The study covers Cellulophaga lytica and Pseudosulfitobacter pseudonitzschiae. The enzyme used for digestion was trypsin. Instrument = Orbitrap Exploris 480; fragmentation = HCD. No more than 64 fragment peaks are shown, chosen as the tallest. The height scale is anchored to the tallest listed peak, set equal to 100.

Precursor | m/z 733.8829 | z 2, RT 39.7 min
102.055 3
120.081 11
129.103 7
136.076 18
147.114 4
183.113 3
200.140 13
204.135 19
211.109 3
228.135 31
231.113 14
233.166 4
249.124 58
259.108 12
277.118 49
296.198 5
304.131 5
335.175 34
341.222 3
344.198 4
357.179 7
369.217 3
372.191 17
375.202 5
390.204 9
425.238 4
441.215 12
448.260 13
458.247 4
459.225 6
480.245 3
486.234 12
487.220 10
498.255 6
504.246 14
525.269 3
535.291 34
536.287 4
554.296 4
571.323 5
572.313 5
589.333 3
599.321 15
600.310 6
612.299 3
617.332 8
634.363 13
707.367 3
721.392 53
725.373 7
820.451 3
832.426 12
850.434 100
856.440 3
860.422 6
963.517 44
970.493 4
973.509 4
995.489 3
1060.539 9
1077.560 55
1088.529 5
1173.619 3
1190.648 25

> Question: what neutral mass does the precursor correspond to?
The expression (m/z − 1.00728) × 2 evaluates to 1465.751 Da.

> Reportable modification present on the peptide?
No modification to report.

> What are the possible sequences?
#1 EFLNIESVSIMGK (99%)

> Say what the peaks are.
147.114	y1
204.135	y2
335.175	y3
448.260	y4
535.291	y5
634.363	y6
721.392	y7
850.434	y8
963.517	y9
1077.560	y10
1190.648	y11
277.118	b2
390.204	b3
504.246	b4
617.332	b5
129.103	y1-H2O
832.426	y8-H2O
1060.539	y10-NH3
1173.619	y11-NH3
259.108	b2-H2O
372.191	b3-H2O
486.234	b4-H2O
487.220	b4-NH3
599.321	b5-H2O
102.055	a1
249.124	a2
589.333	a5
725.373	precursor-NH3++
200.140	int. LN-CO
228.135	int. LN
341.222	int. LNI
357.179	int. NIE
375.202	int. FLN
120.081	imm. F

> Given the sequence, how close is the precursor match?
The error is +1.8 ppm relative to the theoretical m/z of 733.8816.